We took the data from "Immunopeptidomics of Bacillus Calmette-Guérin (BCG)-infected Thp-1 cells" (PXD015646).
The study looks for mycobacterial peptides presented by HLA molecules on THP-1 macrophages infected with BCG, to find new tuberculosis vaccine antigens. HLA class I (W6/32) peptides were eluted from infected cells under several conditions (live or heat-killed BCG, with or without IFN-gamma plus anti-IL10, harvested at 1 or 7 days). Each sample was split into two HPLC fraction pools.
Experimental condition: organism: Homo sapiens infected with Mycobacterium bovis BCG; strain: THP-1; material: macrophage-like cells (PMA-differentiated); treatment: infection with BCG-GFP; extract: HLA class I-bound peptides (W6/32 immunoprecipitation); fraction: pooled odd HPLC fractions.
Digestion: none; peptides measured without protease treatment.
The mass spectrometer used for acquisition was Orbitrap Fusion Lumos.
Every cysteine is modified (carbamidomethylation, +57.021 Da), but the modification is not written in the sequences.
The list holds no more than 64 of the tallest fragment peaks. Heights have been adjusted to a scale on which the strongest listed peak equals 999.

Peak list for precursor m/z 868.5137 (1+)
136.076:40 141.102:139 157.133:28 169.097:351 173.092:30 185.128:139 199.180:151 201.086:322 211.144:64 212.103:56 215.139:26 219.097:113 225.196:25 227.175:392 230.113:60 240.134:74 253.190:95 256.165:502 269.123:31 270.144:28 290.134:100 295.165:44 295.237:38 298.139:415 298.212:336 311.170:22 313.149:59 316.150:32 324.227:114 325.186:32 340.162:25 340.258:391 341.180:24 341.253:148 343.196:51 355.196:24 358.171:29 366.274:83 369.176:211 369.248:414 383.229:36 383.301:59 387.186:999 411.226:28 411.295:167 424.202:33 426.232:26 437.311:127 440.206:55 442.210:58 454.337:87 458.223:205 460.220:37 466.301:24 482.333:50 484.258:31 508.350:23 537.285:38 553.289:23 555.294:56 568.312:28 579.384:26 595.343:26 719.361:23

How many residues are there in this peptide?
A total of 9 residues.

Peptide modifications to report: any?
Modifications to report: none.

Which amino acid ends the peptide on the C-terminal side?
Residue: glutamate (E).

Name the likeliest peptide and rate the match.
ALLALPAAE
Posterior probability: 0.99

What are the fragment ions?
157.133,a2+
185.128,b2+
201.086,y2-H2O+
219.097,y2+
240.134,int(PAA)
290.134,y3+
298.212,b3+
341.253,a4+
369.176,y4-H2O+
369.248,b4+
387.186,y4+
411.295,int(LLAL)
454.337,a5+
482.333,b5+
579.384,b6+

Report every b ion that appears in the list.
b2, b3, b4, b5 and b6.

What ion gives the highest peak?
m/z 387.186 is assigned as y4+, that is, the last 4 residues (PAAE), charge 1+.